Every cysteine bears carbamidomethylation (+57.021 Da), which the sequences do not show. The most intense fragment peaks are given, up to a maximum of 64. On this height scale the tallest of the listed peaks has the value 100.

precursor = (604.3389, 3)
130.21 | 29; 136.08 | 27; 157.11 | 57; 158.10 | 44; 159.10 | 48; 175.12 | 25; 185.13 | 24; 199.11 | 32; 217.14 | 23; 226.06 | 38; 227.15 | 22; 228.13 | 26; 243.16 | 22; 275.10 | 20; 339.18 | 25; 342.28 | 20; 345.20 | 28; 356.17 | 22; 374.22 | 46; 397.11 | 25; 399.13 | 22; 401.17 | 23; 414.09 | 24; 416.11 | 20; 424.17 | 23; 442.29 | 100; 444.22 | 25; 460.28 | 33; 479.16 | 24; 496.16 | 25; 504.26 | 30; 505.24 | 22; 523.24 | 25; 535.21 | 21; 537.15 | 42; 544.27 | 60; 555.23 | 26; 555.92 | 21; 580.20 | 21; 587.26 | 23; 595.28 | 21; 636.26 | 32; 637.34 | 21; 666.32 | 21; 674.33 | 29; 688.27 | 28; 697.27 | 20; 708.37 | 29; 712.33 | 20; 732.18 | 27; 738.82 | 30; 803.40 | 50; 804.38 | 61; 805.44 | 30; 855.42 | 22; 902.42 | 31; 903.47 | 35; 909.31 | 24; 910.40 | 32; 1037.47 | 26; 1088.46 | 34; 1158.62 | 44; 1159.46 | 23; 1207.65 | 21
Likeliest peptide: ALQNLLANAVEAVNKDK (prob. 99%)
Molecular formula: C78H135N23O26 | Monoisotopic mass: 1809.9949 Da | Explained intensity: 21% | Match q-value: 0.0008 | Source protein: histidine kinase (Tery_2534, Q111T8) | Protein's organism: Trichodesmium erythraeum | Observed mass: 1809.995 Da | Order taken from the database: A1-L2, Q3-L5, N8-A9, A12-V13, N14-K17
Fragment annotation:
157.11 a2+
185.13 b2+
504.26 y4+
523.24 b5-NH3+
544.27 y10++
636.26 y12++
674.33 y6+
803.40 y7+
902.42 y8+
1158.62 y11+
1159.46 y11+ isotope

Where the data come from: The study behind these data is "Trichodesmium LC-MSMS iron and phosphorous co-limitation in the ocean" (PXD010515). Sample from Trichodesmium erythraeum IMS101. Experimental condition: strain: IMS101. The enzyme used for digestion was trypsin. Data acquired on Orbitrap Fusion. Fragment tolerance: 0.5 m/z.